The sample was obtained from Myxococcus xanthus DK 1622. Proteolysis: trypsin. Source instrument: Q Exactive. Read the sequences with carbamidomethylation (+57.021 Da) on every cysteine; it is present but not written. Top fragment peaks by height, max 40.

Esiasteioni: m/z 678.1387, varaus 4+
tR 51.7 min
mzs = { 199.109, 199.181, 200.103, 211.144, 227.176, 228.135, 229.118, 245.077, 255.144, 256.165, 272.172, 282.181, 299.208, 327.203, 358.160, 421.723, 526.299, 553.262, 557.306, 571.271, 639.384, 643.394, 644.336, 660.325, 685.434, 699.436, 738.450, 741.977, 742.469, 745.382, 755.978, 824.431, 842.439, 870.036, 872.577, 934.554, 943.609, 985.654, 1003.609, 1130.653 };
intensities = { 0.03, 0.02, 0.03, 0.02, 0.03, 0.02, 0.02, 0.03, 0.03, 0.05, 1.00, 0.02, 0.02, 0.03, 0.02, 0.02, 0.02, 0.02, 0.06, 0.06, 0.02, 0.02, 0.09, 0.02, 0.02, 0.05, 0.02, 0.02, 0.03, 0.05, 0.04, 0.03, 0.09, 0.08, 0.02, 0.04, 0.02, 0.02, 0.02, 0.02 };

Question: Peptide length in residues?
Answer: 26 residues in total.

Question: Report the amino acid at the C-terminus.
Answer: Arginine, i.e. R.

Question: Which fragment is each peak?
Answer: 272.172: y2 +PR; 557.306: y5 +GLD; 644.336: y6 +S; 745.382: y7 +T; 842.439: y8 +P; 421.723: y8^2; 256.165: b3 +VGV; 327.203: b4 +A; 526.299: b6 +QA; 639.384: b7 +L; 738.450: b8 +V; 1003.609: b10 +HK; 699.436: b14^2; 755.978: b15^2 +I; 870.036: b17^2 +LD; 934.554: b18^2 +E; 255.144: y2-NH3; 824.431: y8-H2O; 299.208: a4; 199.109: internal-PT; 199.181: internal-LL-CO; 200.103: internal-AQ; 227.176: internal-LL; 228.135: internal-GVA; 229.118: internal-LD; 245.077: internal-DE; 282.181: internal-PAL; 358.160: internal-LDE; 571.271: internal-PTSGLD

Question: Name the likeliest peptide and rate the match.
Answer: VGVAQALVHKPALLILDEPTSGLDPR
Match confidence: secure, 99%
Other possibilities: n/a

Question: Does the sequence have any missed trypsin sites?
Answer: No, none.